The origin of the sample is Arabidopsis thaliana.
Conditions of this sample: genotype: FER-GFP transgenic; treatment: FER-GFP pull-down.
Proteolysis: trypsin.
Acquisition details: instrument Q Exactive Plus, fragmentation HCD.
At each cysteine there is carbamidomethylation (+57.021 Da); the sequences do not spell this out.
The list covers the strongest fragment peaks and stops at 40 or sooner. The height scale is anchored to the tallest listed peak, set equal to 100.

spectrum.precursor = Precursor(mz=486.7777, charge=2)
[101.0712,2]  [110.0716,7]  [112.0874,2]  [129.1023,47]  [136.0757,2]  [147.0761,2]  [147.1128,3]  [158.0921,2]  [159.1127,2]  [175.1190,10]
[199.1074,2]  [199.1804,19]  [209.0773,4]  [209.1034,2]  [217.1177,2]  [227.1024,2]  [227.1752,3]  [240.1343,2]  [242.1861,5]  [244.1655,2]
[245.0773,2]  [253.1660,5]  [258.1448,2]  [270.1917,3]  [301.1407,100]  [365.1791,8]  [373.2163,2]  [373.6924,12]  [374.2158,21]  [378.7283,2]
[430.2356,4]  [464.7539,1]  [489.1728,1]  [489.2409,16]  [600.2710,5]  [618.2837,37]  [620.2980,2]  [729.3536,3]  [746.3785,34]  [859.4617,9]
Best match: ILKEDAQR (confidence 99%)
Chemical formula: C41H73N13O14
Precursor error: +0.9 ppm
Intensity explained: 51%
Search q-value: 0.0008
Order taken from the database: A6-Q7
Assigned peaks: 101.0712 -> imm Q; 112.0874 -> imm R-NH3; 158.0921 -> y1-NH3; 175.1190 -> y1; 199.1804 -> a2; 227.1752 -> b2; 240.1343 -> internal-KE-H2O; 242.1861 -> internal-LK; 245.0773 -> internal-ED; 258.1448 -> internal-KE; 365.1791 -> y6-NH3^2; 373.6924 -> y6^2; 374.2158 -> y3; 430.2356 -> y7^2; 489.2409 -> y4; 600.2710 -> y5-H2O; 618.2837 -> y5; 729.3536 -> y6-NH3; 746.3785 -> y6; 859.4617 -> y7